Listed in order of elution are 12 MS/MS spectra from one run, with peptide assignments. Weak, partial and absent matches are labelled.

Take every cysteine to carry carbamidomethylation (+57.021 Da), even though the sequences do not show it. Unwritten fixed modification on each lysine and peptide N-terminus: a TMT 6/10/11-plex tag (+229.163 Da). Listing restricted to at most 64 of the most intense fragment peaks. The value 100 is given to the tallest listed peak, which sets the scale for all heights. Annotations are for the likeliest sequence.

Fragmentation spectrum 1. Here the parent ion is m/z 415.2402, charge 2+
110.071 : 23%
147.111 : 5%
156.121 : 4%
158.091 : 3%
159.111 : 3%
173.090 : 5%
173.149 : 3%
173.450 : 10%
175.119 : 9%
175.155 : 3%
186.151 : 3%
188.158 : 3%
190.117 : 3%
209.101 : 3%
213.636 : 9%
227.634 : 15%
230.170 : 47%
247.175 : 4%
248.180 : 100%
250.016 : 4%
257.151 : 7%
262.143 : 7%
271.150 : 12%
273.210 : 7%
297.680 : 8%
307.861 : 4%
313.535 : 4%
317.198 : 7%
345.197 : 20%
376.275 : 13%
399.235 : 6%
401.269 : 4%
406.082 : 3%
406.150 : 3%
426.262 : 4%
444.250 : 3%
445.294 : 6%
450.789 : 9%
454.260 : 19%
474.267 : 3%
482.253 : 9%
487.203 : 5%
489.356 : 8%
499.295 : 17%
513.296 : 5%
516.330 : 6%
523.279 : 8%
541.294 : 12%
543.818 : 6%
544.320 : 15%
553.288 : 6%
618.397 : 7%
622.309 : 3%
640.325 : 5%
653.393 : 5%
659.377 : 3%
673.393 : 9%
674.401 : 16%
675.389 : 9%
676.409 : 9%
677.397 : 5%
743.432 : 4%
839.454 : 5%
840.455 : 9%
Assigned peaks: nothing assigned
Best candidate: no peptide assigned

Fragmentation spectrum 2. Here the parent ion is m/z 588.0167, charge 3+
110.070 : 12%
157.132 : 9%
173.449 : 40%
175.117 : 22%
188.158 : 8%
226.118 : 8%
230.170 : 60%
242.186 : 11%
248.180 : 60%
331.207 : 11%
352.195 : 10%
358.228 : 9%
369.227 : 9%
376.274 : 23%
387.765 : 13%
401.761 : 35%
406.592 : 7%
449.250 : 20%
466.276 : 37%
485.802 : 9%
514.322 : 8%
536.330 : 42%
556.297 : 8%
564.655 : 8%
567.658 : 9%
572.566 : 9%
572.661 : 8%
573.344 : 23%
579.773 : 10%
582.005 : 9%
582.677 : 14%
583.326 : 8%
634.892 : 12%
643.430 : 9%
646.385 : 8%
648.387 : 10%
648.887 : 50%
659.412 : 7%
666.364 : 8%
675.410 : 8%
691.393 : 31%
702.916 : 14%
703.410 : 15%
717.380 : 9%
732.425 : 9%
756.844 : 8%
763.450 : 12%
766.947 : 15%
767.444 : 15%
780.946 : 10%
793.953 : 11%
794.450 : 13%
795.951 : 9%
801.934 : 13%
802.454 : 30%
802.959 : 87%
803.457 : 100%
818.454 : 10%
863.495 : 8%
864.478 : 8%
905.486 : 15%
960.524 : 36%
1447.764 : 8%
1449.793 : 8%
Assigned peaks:
- 175.117: y1 +R
- 369.227: y3 +PP
- 466.276: y4 +P
- 691.393: y6 +PQ
- 960.524: y9 +PAT
- 702.916: y11^2 +SK
- 358.228: b1 +Q
- 401.761: b3^2 +SK
- 485.802: b5^2 +PA
- 536.330: b6^2 +T
- 648.887: b8^2 +PQ
- 352.195: y3-NH3
- 449.250: y4-NH3
- 582.005: p-H2O^3
- 230.170: intact tag
Best candidate: QSKPATPQPPPR (prob. 90%)

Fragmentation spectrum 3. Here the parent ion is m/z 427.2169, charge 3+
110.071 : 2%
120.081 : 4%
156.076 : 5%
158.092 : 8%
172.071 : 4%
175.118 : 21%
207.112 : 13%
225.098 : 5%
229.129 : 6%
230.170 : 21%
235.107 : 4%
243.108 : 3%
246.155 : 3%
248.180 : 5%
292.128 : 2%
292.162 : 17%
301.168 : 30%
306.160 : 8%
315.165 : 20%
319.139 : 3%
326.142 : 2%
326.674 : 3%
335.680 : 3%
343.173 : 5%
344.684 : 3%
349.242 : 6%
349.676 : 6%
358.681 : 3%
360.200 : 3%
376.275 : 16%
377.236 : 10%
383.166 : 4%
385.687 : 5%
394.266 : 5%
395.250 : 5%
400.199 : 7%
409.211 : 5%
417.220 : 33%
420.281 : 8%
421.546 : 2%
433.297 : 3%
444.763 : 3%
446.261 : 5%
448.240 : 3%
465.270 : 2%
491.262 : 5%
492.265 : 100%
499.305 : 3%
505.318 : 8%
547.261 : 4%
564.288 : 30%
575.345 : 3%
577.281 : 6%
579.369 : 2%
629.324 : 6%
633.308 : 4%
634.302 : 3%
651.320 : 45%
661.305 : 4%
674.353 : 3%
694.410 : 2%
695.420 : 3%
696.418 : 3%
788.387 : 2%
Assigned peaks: nothing assigned
Best candidate: no confident match

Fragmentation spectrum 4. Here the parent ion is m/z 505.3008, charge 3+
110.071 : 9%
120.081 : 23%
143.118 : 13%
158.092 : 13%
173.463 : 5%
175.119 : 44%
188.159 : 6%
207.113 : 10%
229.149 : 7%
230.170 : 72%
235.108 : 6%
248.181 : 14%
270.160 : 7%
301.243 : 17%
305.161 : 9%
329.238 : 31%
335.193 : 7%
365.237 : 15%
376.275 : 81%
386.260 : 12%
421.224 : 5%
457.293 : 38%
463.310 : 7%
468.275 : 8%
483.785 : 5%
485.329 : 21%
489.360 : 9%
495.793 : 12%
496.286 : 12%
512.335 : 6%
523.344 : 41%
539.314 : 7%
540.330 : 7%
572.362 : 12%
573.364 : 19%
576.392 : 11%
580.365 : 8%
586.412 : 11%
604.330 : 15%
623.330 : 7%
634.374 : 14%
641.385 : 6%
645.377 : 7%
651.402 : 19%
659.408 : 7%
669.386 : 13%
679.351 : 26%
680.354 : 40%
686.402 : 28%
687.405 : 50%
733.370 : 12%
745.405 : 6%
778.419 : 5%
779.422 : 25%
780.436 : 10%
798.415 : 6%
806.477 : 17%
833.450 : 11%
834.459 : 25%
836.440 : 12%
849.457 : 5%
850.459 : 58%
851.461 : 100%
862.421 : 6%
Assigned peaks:
- 376.275: y1 +K
- 489.360: y2 +L
- 586.412: y3 +P
- 468.275: b2 +TH
- 539.314: b3 +A
- 270.160: b3^2
- 110.071: H immonium
- 120.081: F immonium
- 230.170: intact tag
Best candidate: THAFAGNPLK (prob. 30%)

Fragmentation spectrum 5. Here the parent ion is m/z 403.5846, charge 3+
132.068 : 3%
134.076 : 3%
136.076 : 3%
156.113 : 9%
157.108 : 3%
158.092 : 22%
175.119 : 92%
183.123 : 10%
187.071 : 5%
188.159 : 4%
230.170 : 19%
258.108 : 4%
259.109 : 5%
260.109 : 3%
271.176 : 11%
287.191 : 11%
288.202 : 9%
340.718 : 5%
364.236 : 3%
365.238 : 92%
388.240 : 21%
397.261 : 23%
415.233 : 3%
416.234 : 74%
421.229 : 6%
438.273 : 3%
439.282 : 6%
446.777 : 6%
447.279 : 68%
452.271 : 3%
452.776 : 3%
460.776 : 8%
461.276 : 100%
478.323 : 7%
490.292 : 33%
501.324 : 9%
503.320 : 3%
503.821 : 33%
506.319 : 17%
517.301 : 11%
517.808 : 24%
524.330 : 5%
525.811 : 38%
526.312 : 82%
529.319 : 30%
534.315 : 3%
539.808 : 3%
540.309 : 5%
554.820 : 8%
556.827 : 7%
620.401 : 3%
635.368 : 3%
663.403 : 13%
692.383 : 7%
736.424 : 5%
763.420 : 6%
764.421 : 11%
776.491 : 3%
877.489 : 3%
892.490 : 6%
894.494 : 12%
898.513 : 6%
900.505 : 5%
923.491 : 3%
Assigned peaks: nothing assigned
Best candidate: no reliable match

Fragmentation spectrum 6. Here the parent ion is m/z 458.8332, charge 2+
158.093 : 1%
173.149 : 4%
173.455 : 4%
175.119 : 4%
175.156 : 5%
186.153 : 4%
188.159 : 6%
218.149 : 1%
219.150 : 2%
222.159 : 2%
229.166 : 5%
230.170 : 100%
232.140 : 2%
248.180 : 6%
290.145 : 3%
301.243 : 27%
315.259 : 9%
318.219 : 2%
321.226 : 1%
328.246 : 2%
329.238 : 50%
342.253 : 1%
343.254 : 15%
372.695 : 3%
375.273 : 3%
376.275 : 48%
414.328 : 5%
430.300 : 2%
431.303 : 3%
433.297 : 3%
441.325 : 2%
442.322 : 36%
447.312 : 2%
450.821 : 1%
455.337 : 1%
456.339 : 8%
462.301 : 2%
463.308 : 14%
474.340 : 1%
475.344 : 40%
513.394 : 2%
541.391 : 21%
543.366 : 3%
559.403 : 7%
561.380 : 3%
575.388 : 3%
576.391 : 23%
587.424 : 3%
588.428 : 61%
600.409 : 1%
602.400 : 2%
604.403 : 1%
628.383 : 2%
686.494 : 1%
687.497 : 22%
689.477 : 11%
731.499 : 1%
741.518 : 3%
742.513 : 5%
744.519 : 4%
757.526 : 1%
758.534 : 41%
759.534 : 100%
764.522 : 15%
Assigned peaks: nothing assigned
Best candidate: no confident match

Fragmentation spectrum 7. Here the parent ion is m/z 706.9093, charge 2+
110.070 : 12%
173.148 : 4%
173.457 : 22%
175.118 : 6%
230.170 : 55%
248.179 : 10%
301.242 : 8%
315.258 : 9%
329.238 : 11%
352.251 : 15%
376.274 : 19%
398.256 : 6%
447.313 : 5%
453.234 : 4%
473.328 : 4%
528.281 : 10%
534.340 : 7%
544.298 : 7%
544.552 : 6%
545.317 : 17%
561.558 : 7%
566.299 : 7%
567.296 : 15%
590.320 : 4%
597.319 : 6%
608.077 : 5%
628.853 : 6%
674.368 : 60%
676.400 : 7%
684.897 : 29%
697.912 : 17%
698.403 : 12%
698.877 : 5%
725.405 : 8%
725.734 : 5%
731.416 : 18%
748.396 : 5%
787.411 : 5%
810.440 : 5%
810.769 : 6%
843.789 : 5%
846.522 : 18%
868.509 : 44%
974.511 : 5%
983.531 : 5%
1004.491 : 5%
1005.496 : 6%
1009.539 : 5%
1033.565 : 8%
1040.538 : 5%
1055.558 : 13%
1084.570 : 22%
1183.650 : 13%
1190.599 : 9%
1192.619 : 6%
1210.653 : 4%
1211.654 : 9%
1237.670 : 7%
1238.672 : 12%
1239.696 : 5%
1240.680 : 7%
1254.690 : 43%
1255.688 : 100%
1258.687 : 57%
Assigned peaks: nothing assigned
Best candidate: no peptide assigned

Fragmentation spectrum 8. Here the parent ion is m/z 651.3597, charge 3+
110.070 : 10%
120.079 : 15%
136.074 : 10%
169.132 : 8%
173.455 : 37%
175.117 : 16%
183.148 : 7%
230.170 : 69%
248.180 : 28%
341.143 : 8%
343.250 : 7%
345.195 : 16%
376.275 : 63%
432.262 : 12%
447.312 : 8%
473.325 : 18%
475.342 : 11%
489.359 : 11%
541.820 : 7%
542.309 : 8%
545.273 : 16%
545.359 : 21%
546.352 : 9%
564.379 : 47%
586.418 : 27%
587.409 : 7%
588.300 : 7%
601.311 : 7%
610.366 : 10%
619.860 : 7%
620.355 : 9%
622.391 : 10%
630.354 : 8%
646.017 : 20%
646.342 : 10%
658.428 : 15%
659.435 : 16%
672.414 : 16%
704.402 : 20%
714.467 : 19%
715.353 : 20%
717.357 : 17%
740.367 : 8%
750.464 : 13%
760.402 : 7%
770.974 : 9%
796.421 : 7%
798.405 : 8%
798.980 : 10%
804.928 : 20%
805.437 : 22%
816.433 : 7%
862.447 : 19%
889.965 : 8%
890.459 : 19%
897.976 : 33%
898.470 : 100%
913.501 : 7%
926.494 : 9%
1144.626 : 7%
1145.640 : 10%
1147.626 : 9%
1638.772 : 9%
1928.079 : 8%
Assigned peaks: nothing assigned
Best candidate: none found

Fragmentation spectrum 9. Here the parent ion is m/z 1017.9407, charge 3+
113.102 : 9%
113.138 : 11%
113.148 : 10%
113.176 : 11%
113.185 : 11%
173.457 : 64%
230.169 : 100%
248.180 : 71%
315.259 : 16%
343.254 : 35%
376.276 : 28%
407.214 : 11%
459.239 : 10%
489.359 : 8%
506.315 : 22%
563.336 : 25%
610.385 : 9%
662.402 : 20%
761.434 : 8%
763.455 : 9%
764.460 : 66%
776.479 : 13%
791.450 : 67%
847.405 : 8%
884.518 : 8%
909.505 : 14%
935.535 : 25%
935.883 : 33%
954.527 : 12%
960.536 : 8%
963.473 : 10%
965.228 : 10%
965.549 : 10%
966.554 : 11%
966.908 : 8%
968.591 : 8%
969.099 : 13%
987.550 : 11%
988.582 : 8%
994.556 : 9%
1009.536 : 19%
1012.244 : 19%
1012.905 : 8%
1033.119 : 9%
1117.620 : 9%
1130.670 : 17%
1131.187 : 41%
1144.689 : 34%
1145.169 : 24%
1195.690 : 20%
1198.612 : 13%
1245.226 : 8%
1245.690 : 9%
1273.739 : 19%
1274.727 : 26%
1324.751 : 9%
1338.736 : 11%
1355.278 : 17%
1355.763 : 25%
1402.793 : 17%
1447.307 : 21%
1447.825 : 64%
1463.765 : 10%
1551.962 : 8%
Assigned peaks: nothing assigned
Best candidate: no reliable match

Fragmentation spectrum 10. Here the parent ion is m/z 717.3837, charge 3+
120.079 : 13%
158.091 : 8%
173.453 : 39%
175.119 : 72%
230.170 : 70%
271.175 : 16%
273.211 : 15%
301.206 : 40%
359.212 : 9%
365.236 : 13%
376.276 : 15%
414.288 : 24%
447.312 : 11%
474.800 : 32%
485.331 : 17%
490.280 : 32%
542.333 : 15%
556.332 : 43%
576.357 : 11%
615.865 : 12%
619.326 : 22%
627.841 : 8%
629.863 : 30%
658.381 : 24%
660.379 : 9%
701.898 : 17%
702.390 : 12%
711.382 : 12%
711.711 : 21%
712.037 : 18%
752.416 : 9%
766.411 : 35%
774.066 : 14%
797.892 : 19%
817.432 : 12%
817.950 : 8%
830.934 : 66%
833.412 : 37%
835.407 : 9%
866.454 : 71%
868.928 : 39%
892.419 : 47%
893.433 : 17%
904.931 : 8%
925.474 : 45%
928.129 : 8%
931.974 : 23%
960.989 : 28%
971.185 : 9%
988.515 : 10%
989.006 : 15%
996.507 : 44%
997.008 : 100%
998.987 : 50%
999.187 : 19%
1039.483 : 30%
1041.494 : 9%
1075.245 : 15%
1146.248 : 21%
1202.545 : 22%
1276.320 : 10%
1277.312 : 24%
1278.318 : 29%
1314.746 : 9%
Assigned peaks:
- 175.119: y1 +R
- 490.280: y4 +AML
- 619.326: y5 +E
- 702.390: b9^2
- 766.411: b10^2 +Q
- 830.934: b11^2 +E
- 866.454: b12^2 +A
- 931.974: b13^2 +M
- 988.515: b14^2 +L
- 158.091: y1-NH3
- 271.175: y2-NH3
- 711.382: p-H2O^3
- 711.711: p-NH3^3
- 120.079: F immonium
- 230.170: intact tag
Best candidate: LFEVWRTNQQEAMLR (prob. 65%)

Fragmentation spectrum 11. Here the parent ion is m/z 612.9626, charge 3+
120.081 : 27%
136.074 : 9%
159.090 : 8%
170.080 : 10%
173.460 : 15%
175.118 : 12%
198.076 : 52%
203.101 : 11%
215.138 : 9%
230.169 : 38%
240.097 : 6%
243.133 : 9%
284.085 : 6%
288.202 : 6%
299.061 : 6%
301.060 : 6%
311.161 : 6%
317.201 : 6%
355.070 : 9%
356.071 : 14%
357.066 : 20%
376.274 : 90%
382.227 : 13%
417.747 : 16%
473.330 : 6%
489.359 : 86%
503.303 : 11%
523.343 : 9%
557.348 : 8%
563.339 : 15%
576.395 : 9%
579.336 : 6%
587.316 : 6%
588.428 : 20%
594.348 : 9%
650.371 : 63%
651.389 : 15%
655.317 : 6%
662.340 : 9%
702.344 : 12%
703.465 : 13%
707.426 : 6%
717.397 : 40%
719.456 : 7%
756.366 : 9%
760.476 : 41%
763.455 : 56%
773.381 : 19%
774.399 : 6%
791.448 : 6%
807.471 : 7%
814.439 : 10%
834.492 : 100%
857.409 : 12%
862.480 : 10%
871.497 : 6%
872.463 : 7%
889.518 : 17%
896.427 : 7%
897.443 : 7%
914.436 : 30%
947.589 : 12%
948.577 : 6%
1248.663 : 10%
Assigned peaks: nothing assigned
Best candidate: unidentified

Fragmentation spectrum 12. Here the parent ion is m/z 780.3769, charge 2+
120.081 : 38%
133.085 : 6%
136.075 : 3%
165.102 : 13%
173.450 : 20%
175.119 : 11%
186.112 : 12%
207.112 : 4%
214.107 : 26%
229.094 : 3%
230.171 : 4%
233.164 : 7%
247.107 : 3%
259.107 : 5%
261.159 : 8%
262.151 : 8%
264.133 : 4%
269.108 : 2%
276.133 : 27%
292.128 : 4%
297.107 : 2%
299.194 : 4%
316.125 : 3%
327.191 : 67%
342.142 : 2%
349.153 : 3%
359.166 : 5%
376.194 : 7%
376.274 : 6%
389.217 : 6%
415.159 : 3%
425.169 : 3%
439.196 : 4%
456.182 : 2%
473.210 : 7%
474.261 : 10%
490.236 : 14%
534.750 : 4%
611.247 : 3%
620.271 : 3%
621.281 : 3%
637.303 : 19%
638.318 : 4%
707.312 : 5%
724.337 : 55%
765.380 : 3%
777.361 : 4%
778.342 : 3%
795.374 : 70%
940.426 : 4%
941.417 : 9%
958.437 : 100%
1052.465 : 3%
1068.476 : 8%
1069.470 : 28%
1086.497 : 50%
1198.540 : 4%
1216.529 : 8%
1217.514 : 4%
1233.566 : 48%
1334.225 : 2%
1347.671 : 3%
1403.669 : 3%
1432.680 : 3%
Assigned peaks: nothing assigned
Best candidate: unassigned

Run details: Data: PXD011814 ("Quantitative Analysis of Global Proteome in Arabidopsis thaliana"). Biological source: Arabidopsis thaliana. Sample details: material: seedling. The digestion used trypsin. The instrument was Q Exactive, and the fragmentation method was HCD.